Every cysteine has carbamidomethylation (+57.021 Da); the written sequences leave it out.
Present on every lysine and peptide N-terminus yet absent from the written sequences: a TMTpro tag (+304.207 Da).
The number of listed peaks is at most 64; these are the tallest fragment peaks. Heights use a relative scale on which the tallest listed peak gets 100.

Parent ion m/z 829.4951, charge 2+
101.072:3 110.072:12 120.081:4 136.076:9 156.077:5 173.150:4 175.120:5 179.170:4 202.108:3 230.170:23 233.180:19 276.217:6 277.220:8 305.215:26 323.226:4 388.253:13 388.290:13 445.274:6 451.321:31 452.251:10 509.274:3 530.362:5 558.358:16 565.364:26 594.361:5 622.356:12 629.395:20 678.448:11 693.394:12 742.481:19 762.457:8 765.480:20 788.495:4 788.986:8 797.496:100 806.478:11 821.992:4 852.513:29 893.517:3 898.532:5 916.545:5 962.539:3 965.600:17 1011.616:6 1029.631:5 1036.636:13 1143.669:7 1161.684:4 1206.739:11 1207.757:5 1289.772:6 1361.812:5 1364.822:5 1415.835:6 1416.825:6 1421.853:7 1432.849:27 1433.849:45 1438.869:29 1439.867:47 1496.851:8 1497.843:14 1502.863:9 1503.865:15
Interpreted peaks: y1 +K = 451.321, y2 +N = 565.364, y3 +L = 678.448, y4 +S = 765.480, y5 +S = 852.513, y6 +L = 965.600, y7 +A = 1036.636, y9 +GL = 1206.739, b1 +M(ox) = 452.251, b2 +G = 509.274, b3 +L = 622.356, b4 +A = 693.394, b5 +L = 806.478, b6 +S = 893.517, b2-CH4SO = 445.274, b3-CH4SO = 558.358, b4-CH4SO = 629.395, b5-CH4SO = 742.481, b7-CH4SO = 916.545, b7-H2O = 962.539, b8-CH4SO = 1029.631, b9-CH4SO = 1143.669, a3 = 594.361, precursor-CH4SO²⁺ = 797.496, whole tag = 305.215
Suggested sequence: M(ox)GLALSSLNK (99%)
Modified residues: oxidation on M1; Elemental formula: C60[13C]14H130N14[15N]4O21S; Calculated monoisotopic mass: 1656.9730 Da; Precursor mass error: +1.6 ppm; Explained intensity: 51%; Bond coverage: 9 of 9; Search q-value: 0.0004; Organism: Homo sapiens

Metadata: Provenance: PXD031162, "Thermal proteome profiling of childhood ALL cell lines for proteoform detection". The sample derives from Homo sapiens. The sample: material: cells; health: childhood B cell precursor acute lymphoblastic leukemia; extract: soluble protein after heat treatment; fraction: 55. Digestion: trypsin. Instrument used: Q Exactive HF. Fragmentation used: HCD.